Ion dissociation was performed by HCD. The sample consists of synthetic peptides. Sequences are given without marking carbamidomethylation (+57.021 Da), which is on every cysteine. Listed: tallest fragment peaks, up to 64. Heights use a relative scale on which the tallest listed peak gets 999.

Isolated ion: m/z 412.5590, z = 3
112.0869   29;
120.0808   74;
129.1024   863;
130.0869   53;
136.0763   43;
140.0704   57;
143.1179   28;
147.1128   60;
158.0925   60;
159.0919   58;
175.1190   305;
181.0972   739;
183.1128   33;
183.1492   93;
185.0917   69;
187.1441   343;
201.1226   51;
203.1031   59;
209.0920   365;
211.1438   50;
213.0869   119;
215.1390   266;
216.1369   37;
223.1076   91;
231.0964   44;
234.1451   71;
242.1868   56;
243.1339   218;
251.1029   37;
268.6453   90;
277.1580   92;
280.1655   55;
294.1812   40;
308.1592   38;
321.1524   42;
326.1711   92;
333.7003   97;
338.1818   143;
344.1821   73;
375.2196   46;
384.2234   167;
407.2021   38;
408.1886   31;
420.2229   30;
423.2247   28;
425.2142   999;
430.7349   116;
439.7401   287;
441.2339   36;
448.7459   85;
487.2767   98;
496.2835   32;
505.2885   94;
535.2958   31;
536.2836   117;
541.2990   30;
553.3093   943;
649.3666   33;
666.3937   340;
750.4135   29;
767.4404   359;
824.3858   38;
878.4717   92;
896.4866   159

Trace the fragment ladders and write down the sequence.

The precursor at m/z 412.5590 with charge 3+ has a neutral mass of 1234.655 Da.

In the y series, reading runs from the C-terminus and begins at water plus a proton (19.018):
y1 175.1190: +156.1012 = R
y2 338.1818: +163.0628 = Y
y3 425.2142: +87.0324 = S
y4 553.3093: +128.0951 = K
y5 666.3937: +113.0844 = L/I
y6 767.4404: +101.0467 = T
y7 896.4866: +129.0462 = E
Last y ion to whole peptide (MH+): 339.18 = a stretch of undetermined residues

Partial sequence: [339.18 Da]ETLKSYR. Any L could be I.

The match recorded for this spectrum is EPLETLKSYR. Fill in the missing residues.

339.18 = EPL (calculated 339.179)
Its calculated mass is 1234.656 Da, and the precursor gives 1234.655.

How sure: near certain
Ion assignments:
  112.0869 imm. R-NH3
  136.0763 imm. Y
  158.0925 y1-NH3
  175.1190 y1
  183.1492 int(PL-CO)
  187.1441 int(TL-CO)
  203.1031 int(ET-CO)
  209.0920 b2-H2O
  211.1438 int(PL)
  213.0869 int(ET-H2O)
  215.1390 int(TL)
  223.1076 int(SY-CO)
  231.0964 int(ET)
  242.1868 int(LK)
  243.1339 int(LE)
  251.1029 int(SY)
  268.6453 y4-NH3++
  277.1580 y4++
  321.1524 y2-NH3
  326.1711 int(LET-H2O)
  333.7003 y5++
  338.1818 y2
  344.1821 int(LET)
  375.2196 y6-H2O++
  384.2234 y6++
  407.2021 y3-H2O
  408.1886 y3-NH3
  425.2142 y3
  439.7401 y7-H2O++
  441.2339 b8-NH3++
  448.7459 y7++
  496.2835 y8-H2O++
  505.2885 y8++
  535.2958 y4-H2O
  536.2836 y4-NH3
  553.3093 y4
  649.3666 y5-NH3
  666.3937 y5
  750.4135 y6-NH3
  767.4404 y6
  878.4717 y7-H2O
  896.4866 y7